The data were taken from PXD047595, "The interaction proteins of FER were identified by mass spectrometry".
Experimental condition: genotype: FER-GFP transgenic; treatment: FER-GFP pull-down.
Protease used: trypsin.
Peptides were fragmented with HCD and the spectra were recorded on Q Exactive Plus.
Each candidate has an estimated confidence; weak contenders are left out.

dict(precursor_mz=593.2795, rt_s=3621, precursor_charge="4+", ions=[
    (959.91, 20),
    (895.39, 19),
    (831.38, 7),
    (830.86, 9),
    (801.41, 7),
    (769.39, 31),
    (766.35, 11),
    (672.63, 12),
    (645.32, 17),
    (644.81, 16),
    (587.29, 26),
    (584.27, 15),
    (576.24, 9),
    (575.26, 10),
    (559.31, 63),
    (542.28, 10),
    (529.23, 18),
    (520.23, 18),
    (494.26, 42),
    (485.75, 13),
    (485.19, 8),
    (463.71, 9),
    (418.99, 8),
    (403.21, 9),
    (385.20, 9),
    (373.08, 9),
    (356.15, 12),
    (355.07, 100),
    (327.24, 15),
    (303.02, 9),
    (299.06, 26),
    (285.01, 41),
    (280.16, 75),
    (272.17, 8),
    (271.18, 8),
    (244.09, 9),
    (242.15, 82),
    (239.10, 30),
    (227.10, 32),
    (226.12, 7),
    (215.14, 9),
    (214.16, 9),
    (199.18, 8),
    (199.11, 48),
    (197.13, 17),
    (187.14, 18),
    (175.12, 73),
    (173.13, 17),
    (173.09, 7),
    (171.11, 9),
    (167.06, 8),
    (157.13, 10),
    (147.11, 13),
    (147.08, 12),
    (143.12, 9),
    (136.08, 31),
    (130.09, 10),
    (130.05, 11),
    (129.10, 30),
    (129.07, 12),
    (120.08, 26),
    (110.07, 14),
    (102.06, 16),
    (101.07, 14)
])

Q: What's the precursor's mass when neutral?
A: The calculation (m/z − 1.00728) × 4 returns 2369.089 Da.

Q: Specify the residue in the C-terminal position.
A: R (arginine).

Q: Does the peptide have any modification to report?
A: Modifications to report: none.

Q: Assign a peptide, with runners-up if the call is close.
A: AGLLPEEENEDADQGKDPMRR
Match probability: 99%
Alternatives: none

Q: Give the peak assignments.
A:
242.15	b3
280.16	y4++
175.12	y1
559.31	y4
494.26	y8++
587.29	y10++
959.91	y16++
895.39	y15++
644.81	y11++
102.06	E immonium
101.07	a2
485.75	y8-NH3++
356.15	int(PEE)
129.07	b2
672.63	y17+++
766.35	y13++
542.28	y4-NH3
214.16	a3
485.19	int(PEEE)

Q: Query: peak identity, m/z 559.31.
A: Peak at m/z 559.31, assigned y4: the last 4 residues (PMRR), charge 1+.